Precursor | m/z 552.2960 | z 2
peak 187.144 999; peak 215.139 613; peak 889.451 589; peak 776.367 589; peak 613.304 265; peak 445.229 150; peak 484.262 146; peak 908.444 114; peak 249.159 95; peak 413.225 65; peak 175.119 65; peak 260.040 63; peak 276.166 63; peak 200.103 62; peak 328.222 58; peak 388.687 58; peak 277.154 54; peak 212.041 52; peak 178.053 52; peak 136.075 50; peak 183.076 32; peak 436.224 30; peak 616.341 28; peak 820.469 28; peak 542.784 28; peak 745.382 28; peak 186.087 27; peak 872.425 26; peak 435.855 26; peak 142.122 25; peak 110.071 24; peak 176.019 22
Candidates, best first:
#1 TIIYEAHTR	0.50
#2 TILYEAHTR	0.50
Precursor neutral mass: 1102.577 Da
Ion assignments (top candidate): 110.07 immonium H, 136.08 immonium Y, 175.12 y1, 187.14 a2, 215.14 b2, 249.16 internal-IY-CO, 276.17 y2, 277.15 internal-IY, 328.22 b3, 388.69 y6(2+), 413.23 y3, 436.22 y7-H2O(2+), 445.23 y7(2+), 484.26 y4, 613.30 y5, 776.37 y6, 872.43 y7-NH3, 889.45 y7

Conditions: Recorded for this sample: material: biological traces on historical clothing; extract: SDS-PAGE single band, trypsin digest. The peptides come from proteins digested with trypsin. The instrument was Orbitrap Astral.